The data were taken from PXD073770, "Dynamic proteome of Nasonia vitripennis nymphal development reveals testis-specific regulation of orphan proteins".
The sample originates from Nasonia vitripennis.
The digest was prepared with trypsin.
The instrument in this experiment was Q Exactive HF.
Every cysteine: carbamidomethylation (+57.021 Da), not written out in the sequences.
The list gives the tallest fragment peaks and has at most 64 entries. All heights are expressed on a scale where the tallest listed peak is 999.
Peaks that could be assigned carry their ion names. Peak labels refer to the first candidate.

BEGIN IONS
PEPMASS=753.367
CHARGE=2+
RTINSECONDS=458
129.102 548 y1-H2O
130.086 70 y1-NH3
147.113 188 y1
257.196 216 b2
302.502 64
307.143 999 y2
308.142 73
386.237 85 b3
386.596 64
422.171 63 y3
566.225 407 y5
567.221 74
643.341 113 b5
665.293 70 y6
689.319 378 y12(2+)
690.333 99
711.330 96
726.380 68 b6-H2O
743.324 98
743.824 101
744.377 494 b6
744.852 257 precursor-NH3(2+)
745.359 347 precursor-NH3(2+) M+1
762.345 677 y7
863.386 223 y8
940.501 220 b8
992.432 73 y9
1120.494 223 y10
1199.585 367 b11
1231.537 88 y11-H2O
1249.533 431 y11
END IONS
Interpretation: KKEQETPVSGDCK
Estimated confidence: firm
Modified residues: only the fixed ones
Calculated mass: 1504.7192 Da
Order not shown by the fragments: S9-G10